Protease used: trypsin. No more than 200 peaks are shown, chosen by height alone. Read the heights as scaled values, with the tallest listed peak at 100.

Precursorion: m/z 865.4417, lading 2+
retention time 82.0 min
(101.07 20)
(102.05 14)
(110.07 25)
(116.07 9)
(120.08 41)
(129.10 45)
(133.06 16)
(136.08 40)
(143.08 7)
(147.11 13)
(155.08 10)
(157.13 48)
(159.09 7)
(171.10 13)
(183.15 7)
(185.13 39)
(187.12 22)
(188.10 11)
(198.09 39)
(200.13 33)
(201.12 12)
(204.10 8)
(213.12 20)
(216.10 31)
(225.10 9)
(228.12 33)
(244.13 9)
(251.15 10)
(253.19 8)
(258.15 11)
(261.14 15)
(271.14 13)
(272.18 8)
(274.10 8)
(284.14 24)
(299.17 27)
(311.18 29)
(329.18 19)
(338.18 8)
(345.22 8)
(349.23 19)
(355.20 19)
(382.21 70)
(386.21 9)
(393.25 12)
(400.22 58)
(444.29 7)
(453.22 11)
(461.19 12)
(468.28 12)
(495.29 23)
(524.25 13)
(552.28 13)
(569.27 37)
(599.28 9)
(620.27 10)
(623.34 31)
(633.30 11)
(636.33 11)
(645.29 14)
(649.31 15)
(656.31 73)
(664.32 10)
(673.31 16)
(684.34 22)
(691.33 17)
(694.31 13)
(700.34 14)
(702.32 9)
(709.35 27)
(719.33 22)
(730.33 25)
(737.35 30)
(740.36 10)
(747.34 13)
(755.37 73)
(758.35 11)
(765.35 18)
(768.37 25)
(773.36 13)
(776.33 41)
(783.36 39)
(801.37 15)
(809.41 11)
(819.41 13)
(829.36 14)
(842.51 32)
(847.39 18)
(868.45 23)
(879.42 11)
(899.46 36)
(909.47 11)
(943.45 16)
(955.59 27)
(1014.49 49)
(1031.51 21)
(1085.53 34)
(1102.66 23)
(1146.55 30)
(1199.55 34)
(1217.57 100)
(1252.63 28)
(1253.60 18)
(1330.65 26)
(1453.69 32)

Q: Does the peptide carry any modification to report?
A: Negative.

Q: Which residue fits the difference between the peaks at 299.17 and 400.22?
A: A residue mass of 101.05, that of threonine (T), matches the observed gap of 101.05.

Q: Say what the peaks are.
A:
133.06  y1
204.10  y2
569.27  y5
755.37  y7
868.45  y8
1031.51  y9
1146.55  y10
1217.57  y11
1330.65  y12
299.17  b3
400.22  b4
737.35  y7-H2O
1014.49  y9-NH3
1199.55  y11-H2O
382.21  b4-H2O
495.29  b5-H2O
157.13  a2
329.18  int(LNT)
110.07  imm H
136.08  imm Y

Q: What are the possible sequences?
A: ALNTIADYIVSHLDAN
ID confidence: 0.99

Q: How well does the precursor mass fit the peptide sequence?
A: Expected m/z 865.4414; deviation +0.3 ppm.